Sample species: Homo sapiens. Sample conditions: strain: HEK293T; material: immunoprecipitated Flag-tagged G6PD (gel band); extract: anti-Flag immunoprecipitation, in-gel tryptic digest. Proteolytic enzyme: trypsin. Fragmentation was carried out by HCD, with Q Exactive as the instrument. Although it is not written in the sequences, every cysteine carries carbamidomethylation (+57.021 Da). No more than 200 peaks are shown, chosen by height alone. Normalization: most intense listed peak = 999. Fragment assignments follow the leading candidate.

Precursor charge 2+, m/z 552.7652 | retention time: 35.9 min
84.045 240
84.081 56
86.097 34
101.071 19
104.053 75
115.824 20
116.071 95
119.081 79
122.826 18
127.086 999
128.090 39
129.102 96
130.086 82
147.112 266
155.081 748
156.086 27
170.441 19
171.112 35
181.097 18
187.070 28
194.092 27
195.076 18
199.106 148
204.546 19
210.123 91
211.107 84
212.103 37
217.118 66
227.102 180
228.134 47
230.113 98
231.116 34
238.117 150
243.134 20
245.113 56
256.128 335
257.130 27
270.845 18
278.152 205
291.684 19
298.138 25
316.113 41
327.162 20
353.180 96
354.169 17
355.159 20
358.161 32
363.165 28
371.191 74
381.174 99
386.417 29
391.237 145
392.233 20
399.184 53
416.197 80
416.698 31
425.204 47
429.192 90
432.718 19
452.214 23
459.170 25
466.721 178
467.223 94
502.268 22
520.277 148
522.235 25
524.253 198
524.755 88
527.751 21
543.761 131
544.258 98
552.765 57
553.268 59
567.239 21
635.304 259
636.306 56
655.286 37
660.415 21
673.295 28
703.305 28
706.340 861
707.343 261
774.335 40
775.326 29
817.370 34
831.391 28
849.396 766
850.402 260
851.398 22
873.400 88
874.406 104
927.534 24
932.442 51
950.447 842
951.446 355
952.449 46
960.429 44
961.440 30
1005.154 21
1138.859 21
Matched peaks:
147.112: y1
278.152: y2
391.237: y3
520.277: y4
635.304: y5
706.340: y6
849.396: y7
425.204: y7(2+)
950.447: y8
524.253: y9(2+)
155.081: b2
256.128: b3
399.184: b4
129.102: y1-18
130.086: y1-17
502.268: y4-18
831.391: y7-18
416.197: y7-18(2+)
932.442: y8-18
466.721: y8-18(2+)
238.117: b3-18
381.174: b4-18
452.214: b5-18
567.239: b6-18
127.086: a2
228.134: a3
371.191: a4
543.761: precursor-18(2+)
552.765: precursor(2+)
171.112: int(PT-28)
181.097: int(PT-18)
187.070: int(AD)
199.106: int(PT)
217.118: int(TE(+14.02)-28)
227.102: int(TE(+14.02)-18)
243.134: int(EL)
245.113: int(TE(+14.02))
316.113: int(ADE)
358.161: int(DEL)
459.170: int(E(+14.02)ADE)
84.045: imm(E-18)
84.081: imm(K-17)
86.097: imm(L/I)
104.053: imm(M)
128.090: a2 iso1
156.086: b2 iso1
257.130: b3 iso1
416.698: y7-18(2+) iso1
467.223: y8-18(2+) iso1
524.755: y9(2+) iso1
544.258: precursor-18(2+) iso1
553.268: precursor(2+) iso1
636.306: y5 iso1
707.343: y6 iso1
850.402: y7 iso1
851.398: y7 iso2
951.446: y8 iso1
952.449: y8 iso2
Likeliest peptide: GPTE(+14.02)ADELMK (confidence 90%)
Modified residues: methylation on E4; Error: -0.9 ppm; Share of listed intensity explained: 85%; Cleavages seen: 9 of 9; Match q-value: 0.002; Protein's organism: Homo sapiens; Order not fixed by the main ion series: none